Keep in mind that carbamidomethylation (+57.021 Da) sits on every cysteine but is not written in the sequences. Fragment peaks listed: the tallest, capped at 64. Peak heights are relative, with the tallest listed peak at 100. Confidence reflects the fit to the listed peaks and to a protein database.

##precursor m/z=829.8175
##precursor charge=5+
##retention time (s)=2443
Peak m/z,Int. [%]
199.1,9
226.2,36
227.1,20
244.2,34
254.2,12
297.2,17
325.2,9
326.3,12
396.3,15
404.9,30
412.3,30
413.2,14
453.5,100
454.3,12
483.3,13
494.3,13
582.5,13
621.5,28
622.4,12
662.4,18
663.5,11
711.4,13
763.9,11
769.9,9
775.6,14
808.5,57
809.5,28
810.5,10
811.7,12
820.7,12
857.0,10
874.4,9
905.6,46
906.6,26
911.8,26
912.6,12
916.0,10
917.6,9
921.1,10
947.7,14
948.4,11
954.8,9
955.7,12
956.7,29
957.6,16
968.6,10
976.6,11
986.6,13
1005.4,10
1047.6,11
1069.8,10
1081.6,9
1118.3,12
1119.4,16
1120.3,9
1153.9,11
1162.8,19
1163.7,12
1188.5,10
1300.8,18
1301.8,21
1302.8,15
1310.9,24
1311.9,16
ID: DGTGWASKQEQHEEEKAPEVSPAQPKPGVAAPPEVAPAPK
Chance of being right: 0.99
Modified residues: none
Monoisotopic mass: 4144.0502 Da
Precursor mass error: +0.2 ppm
Share of listed intensity explained: 56%
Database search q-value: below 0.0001
Source protein: Protein PRRC2C (Prrc2c, Q3TLH4)
Measured neutral mass: 4144.051 Da
Order not shown by the fragments: D1-Q11, H12-E15, P18-V20, P22-Q24, P25-K26, P27-V29, P37-A38, P39-K40
Fragment assignments:
453.5 → y9++
808.5 → y8
905.6 → y9
226.2 → y2-H2O
244.2 → y2
412.3 → y4
404.9 → y8++
956.7 → b17++
809.5 → y8 13C
906.6 → y9 13C
911.8 → y19++
1310.9 → b24++
1162.8 → b21++
1300.8 → y14
297.2 → y3-H2O
1119.4 → b20++
711.4 → y7
582.5 → y6
483.3 → y5
1047.6 → y11
976.6 → y10
857.0 → b15++
921.1 → b16++
1188.5 → b11

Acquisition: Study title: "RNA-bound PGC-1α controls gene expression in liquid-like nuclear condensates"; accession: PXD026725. The sample was obtained from Mus musculus. The proteins were cleaved with trypsin. Fragments were measured at unit resolution, so match them within 0.5 m/z.